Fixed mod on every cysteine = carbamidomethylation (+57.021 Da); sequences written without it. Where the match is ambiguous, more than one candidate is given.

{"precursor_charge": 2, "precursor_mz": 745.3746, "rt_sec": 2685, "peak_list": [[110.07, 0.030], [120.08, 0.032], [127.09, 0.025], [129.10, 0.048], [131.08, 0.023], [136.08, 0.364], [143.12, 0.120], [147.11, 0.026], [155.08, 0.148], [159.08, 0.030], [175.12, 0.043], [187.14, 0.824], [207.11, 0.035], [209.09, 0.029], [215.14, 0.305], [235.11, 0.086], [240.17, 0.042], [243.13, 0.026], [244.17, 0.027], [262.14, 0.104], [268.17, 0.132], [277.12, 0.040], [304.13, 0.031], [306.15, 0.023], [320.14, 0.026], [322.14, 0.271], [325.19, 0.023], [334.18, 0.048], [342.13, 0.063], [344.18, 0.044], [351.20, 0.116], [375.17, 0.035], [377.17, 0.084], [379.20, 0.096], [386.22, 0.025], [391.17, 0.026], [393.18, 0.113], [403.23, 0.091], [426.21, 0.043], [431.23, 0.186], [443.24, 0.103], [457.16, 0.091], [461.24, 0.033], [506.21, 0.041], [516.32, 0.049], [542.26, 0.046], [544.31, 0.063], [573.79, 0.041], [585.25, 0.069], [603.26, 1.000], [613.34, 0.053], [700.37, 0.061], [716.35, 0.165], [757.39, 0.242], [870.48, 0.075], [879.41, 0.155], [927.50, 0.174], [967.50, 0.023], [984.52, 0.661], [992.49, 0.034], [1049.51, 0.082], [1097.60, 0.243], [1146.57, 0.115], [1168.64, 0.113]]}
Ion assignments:
ion	m/z
y(5)	603.26
a(2)	187.14
imm. Y	136.08
b(2)	215.14
internal PGIY	431.23
y(6)	716.35
y(7)	879.41
internal PG	155.08
internal PGI	268.17
y(10)	1146.57
y(2)	262.14
internal PEDD	457.16
y(3)	377.17
y(9)	1049.51
y(5)-H2O	585.25
internal PED	342.13
internal PGIYI	544.31
internal GIY	334.18
y(1)-H2O	129.10
b(3)	344.18
y(10)++	573.79
y(4)	506.21
y(8)	992.49
internal IE	243.13
y(1)	147.11
internal PG-CO	127.09
Putative IDs:
1. TIEPGIYIPEDDK, probability 0.99
Mods: none | Chemical formula: C67H104N14O24 | Precursor mass error: -0.1 ppm | Cleavages seen: 11 of 12 | Neutral mass: 1488.735 Da

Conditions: The analysed material came from Homo sapiens. Experimental condition: clinical group: histologically normal; time: adult; material: liver; extract: basic reversed-phase peptide fractionation; method: basic reversed-phase fractionation, LTQ Orbitrap Velos; fraction: 20. Which fragmentation method? HCD.